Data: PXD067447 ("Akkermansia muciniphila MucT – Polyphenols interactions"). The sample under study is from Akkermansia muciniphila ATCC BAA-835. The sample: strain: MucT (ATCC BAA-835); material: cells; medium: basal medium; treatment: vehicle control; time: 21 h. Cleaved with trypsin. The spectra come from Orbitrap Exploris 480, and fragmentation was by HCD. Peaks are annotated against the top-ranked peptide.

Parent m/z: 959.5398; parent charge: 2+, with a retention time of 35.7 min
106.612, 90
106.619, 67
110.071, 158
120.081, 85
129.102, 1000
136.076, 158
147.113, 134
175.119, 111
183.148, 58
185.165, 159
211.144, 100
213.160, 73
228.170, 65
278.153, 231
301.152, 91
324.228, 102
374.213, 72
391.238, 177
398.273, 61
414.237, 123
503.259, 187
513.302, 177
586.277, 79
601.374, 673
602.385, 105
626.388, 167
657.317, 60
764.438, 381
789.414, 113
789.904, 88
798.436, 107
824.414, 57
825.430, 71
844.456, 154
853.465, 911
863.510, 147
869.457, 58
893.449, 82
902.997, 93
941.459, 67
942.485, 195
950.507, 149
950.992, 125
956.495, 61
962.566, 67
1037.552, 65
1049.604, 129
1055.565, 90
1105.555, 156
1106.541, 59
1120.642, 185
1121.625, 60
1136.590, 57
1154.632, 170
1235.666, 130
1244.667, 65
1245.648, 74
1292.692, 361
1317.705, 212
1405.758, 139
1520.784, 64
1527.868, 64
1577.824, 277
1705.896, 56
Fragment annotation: 129.10 = y1-H2O, 136.08 = Imm-Y, 147.11 = y1, 183.15 = internal PL-CO, 185.17 = a2, 211.14 = internal PL, 213.16 = b2, 228.17 = internal VK, 278.15 = y2, 301.15 = internal KGD, 324.23 = b3-NH3, 374.21 = y3-NH3, 391.24 = y3, 398.27 = b4, 414.24 = internal KGDL, 513.30 = b5, 601.37 = y5, 626.39 = b6, 764.44 = y6, 789.41 = y15(2+), 798.44 = b8, 844.46 = y16-H2O(2+), 853.47 = y16(2+), 863.51 = y7, 903.00 = y17(2+), 956.50 = b10, 962.57 = y8, 1037.55 = b11-H2O, 1049.60 = y9, 1055.57 = b11, 1120.64 = y10, 1154.63 = b12, 1235.67 = y11, 1292.69 = y12, 1317.71 = b13, 1405.76 = y13, 1520.78 = y14, 1577.82 = y15, 1705.90 = y16
Proposed sequence: LVKGDLGDASVVYPLLMK
How sure: high
Runners-up: none
Chemical formula: C88H148N20O25S | Matched intensity: 76% | Cleavages seen: 16 of 17 | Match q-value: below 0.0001 | Source protein: UDP-glucose 4-epimerase (Amuc_1125, B2UR66)